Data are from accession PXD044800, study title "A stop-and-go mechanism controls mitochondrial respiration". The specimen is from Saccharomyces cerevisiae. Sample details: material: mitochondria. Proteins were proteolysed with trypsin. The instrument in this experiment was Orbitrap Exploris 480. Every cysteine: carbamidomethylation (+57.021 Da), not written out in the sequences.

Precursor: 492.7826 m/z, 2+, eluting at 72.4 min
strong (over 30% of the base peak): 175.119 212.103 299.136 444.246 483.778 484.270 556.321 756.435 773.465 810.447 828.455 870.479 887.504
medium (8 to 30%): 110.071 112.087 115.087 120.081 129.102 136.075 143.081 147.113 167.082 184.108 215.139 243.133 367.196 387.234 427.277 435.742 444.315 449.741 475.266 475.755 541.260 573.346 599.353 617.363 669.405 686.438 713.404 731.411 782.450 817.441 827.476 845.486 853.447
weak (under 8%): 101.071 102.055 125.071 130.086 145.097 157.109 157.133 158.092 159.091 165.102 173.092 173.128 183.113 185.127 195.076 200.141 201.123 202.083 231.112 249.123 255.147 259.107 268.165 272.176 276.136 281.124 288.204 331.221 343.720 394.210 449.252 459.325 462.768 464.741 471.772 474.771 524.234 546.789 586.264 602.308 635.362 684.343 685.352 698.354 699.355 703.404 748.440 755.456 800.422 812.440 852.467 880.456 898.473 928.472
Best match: PNSLEIRR (confidence 99%)
Modifications: none | Error: -0.6 ppm | Cleavages seen: 7 of 7 | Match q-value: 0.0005 | Neutral mass: 983.551 Da | Cleavage: one end was not made by the enzyme
Fragment assignments: 102.055 = Imm-E; 112.087 = Imm-R-NH3; 157.109 = y1-H2O; 158.092 = y1-NH3; 173.128 = int SL-CO; 175.119 = y1; 183.113 = int SL-H2O; 184.108 = a2; 195.076 = b2-NH3; 201.123 = int SL; 202.083 = int NS; 212.103 = b2; 215.139 = int LE-CO; 243.133 = int LE; 281.124 = b3-H2O; 299.136 = b3; 331.221 = y2; 343.720 = y5++; 387.234 = y6++; 394.210 = b4-H2O; 427.277 = y3-NH3; 435.742 = y7-NH3++; 483.778 = p-H2O++; 484.270 = p-NH3++; 524.234 = b5-NH3; 541.260 = b5; 556.321 = y4-NH3; 573.346 = y4; 669.405 = y5-NH3; 686.438 = y5; 755.456 = y6-H2O; 756.435 = y6-NH3; 773.465 = y6; 782.450 = a7; 810.447 = b7; 870.479 = y7-NH3; 887.504 = y7